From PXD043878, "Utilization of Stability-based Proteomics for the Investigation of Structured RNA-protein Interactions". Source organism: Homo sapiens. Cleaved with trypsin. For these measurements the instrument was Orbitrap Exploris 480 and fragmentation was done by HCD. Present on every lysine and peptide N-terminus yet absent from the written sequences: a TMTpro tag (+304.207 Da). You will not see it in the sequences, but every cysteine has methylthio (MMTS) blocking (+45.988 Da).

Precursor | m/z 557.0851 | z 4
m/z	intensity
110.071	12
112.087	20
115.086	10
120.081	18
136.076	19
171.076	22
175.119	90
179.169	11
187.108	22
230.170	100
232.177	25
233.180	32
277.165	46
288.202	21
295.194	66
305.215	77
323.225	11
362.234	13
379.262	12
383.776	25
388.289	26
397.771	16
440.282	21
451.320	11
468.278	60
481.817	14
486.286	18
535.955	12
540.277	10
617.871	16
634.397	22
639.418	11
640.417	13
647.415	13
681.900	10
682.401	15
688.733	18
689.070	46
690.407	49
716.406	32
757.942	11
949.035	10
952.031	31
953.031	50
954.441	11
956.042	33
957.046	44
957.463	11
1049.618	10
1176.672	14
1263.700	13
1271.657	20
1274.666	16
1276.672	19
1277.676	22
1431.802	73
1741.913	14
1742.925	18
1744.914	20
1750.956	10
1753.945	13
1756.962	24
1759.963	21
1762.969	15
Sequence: GKPASGAGAGAGAGKR
P(correct): 90%
Chemical formula: C77[13C]21H168N24[15N]6O27; Monoisotopic mass: 2224.3222 Da; Precursor error: -4.9 ppm; Explained intensity: 26%; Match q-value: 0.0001; From protein: U3 small nucleolar RNA-interacting protein 2 (RRP9, O43818); Observed mass: 2224.311 Da; Order not fixed by the main ion series: P3-A4, G6-G8, A9-G10, A11-K15
Peak annotations: [(112.087, "immonium R-NH3"), (175.119, "y1"), (305.215, "whole tag"), (362.234, "b1"), (397.771, "b2²⁺"), (481.817, "b4²⁺"), (617.871, "b8²⁺"), (647.415, "y3-NH3"), (681.900, "b10²⁺"), (682.401, "b10²⁺+i"), (716.406, "y14²⁺"), (1176.672, "y11"), (1263.700, "y12"), (1431.802, "y14")]